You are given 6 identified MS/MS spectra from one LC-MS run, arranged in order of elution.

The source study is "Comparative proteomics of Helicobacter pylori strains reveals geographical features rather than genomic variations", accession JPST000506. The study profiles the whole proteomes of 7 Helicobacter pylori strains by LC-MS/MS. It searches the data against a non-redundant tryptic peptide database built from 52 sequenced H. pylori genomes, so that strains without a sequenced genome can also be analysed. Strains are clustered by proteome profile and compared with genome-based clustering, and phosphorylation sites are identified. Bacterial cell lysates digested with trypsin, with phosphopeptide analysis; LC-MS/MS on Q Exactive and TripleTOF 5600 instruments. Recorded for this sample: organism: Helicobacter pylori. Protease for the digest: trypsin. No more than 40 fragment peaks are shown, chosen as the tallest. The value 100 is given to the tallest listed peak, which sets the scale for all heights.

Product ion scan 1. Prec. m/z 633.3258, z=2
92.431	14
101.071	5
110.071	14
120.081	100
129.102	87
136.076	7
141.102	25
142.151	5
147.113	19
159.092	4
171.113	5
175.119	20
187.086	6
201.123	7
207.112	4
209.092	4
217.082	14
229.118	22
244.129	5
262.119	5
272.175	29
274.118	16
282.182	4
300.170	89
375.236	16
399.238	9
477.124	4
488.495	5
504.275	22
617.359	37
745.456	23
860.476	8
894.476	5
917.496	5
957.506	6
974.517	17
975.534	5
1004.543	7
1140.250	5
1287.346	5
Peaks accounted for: immonium F at 120.08; y1 at 175.12; b3-H2O at 274.12; y3 at 375.24; y4 at 504.28; y5 at 617.36; y6 at 745.46; y7 at 860.48; y8-NH3 at 957.51; y8 at 974.52
Peptide: GSFNDKLESLR
Confidence: confident
Lower-ranked matches: none
Formula: C54H88N16O19
Matched intensity: 38%
Protein match: UvrABC system protein A (uvrA, P56474)

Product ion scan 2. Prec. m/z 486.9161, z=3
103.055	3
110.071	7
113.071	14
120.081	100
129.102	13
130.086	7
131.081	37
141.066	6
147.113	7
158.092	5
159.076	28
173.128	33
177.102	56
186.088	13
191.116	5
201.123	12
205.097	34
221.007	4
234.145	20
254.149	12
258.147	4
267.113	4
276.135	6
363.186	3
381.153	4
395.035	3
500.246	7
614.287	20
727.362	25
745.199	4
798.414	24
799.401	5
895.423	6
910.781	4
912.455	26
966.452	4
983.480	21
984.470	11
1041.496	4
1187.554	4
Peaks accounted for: immonium H at 110.07; immonium F at 120.08; y1-H2O at 129.10; y1-NH3 at 130.09; a2 at 131.08; b2-H2O at 141.07; y1 at 147.11; internal-AN-CO at 158.09; b2 at 159.08; internal-SL-CO at 173.13; internal-GF-CO at 177.10; internal-AN at 186.09; internal-SL at 201.12; internal-GF at 205.10; y2 at 234.15; b3-H2O at 254.15; internal-SLG at 258.15; internal-GFA at 276.14; y3 at 363.19; internal-NHE at 381.15; y4 at 500.25; y5 at 614.29; y7 at 798.41; y8-NH3 at 895.42; y8 at 912.46; y9-NH3 at 966.45; y9 at 983.48
Peptide: ASLGFANALNHESK
Confidence: confident
Lower-ranked matches: none
Formula: C63H99N19O21
Matched intensity: 85%

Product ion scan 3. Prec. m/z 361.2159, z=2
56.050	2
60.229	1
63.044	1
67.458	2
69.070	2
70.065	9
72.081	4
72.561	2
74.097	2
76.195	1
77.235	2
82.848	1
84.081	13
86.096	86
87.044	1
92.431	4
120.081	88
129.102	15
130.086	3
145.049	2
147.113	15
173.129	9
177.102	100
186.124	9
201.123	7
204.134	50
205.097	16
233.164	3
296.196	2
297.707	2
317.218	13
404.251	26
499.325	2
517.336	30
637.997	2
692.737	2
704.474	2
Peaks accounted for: immonium K-NH3 at 84.08; immonium L/I at 86.10; immonium F at 120.08; y1-H2O at 129.10; y1-NH3 at 130.09; y1 at 147.11; internal-LS-CO at 173.13; a2 at 177.10; y2-H2O at 186.12; internal-LS at 201.12; y2 at 204.13; b2 at 205.10; y3 at 317.22; y4 at 404.25; y5-H2O at 499.33; y5 at 517.34
Peptide: GFLSIGK
Confidence: confident
Lower-ranked matches: none
Formula: C34H56N8O9
Matched intensity: 91%

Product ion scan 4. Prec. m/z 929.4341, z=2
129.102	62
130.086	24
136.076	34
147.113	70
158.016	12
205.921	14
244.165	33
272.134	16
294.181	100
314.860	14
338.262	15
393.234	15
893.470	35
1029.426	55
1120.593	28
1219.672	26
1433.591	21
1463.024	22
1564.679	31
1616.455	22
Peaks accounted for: y1-H2O at 129.10; y1-NH3 at 130.09; y1 at 147.11; b2 at 272.13; y2 at 294.18; b9 at 1029.43; b13-H2O at 1433.59; b14 at 1564.68
Peptide: DRNPNESSEFSTSLFK
Confidence: fairly confident
Lower-ranked matches: none
Formula: C79H120N22O30
Matched intensity: 58%
Protein match: Glycine--tRNA ligase beta subunit (glyS, A0A7G1HNQ6)

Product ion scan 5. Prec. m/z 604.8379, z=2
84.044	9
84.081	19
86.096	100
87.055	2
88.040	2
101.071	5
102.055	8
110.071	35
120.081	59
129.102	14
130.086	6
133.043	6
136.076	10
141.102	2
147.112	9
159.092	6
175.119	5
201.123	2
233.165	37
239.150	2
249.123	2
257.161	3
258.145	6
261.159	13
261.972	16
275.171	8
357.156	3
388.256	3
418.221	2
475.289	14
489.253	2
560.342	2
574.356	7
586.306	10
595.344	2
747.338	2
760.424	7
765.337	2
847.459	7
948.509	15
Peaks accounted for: immonium Q-NH3 at 84.04; immonium K-NH3 at 84.08; immonium L/I at 86.10; immonium Q at 101.07; immonium F at 120.08; y1-H2O at 129.10; y1-NH3 at 130.09; y1 at 147.11; immonium W at 159.09; internal-SL at 201.12; a2 at 233.17; internal-FT at 249.12; y2-H2O at 257.16; y2-NH3 at 258.15; b2 at 261.16; y2 at 275.17; y3 at 388.26; y4 at 475.29; y5 at 574.36; y6 at 760.42; y7 at 847.46; y8 at 948.51
Peptide: IFTSWVSLQK
Confidence: confident
Lower-ranked matches: none
Formula: C58H89N13O15
Matched intensity: 75%
Protein match: Cag pathogenicity island protein CagA (CagA, A0A097ZNM1)

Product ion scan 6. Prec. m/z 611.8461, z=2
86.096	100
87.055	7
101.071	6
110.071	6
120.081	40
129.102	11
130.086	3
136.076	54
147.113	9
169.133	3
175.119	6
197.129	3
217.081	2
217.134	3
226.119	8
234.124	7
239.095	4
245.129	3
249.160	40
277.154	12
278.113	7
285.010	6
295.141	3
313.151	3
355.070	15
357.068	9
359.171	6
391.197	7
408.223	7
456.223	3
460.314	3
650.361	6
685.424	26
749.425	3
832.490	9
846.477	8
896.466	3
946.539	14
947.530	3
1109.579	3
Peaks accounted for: immonium L/I at 86.10; immonium N at 87.06; immonium Q at 101.07; immonium F at 120.08; y1-H2O at 129.10; y1-NH3 at 130.09; immonium Y at 136.08; y1 at 147.11; internal-FP-CO at 217.13; internal-PQ at 226.12; internal-FP at 245.13; a2 at 249.16; b2 at 277.15; internal-YN at 278.11; internal-PQS-H2O at 295.14; internal-PQS at 313.15; internal-NFP at 359.17; b3 at 391.20; y4 at 460.31; y6 at 685.42; y7 at 832.49; y8 at 946.54
Peptide: IYNFPQSILK
Confidence: confident
Lower-ranked matches: none
Formula: C59H91N13O15
Matched intensity: 80%
Protein match: Serine/threonine-protein kinase CtkA (ctkA, Q9ZKJ5)